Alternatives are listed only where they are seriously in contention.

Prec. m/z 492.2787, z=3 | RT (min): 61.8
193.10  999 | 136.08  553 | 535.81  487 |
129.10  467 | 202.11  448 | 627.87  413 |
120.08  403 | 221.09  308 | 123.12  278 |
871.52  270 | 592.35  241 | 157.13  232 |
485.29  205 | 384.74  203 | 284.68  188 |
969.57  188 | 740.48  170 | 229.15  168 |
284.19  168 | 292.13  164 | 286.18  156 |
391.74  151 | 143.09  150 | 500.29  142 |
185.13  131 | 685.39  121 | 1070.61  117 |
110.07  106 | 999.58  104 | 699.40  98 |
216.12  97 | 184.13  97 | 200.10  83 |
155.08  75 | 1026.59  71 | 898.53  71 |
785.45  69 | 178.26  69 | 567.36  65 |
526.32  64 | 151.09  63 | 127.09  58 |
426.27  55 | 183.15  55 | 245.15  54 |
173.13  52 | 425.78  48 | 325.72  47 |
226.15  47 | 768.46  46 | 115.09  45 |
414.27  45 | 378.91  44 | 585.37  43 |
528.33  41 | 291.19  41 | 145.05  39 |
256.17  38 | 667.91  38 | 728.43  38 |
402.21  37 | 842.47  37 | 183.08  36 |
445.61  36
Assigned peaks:
* 193.10 = a2
* 136.08 = imm(Y)
* 535.81 = y10(2+)
* 627.87 = y12(2+)
* 221.09 = b2
* 871.52 = y8
* 592.35 = y11(2+)
* 157.13 = AL-28 internal
* 740.48 = y7
* 229.15 = y2
* 292.13 = b3
* 286.18 = y3
* 500.29 = y9(2+)
* 185.13 = AL internal
* 1070.61 = y10
* 999.58 = y9
* 200.10 = AQ internal
* 155.08 = GP internal
* 127.09 = GP-28 internal
* 414.27 = y4
* 256.17 = ALA internal
Assignment: GYALAQMGRLKGPL - confident, 99%
PTMs: none
Formula: C66H111N19O17S
Monoisotopic mass: 1473.8126 Da
Precursor error: +1.1 ppm
Intensity explained: 51%
Protein match: Complement C3 (C3, P01024)
Position in protein: 1193-1206
Measured neutral mass: 1473.814 Da

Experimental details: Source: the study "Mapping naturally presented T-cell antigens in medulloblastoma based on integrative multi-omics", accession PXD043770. Species of origin: Homo sapiens. The peptides were measured without protease digestion. Which instrument and fragmentation? Orbitrap Fusion Lumos and HCD.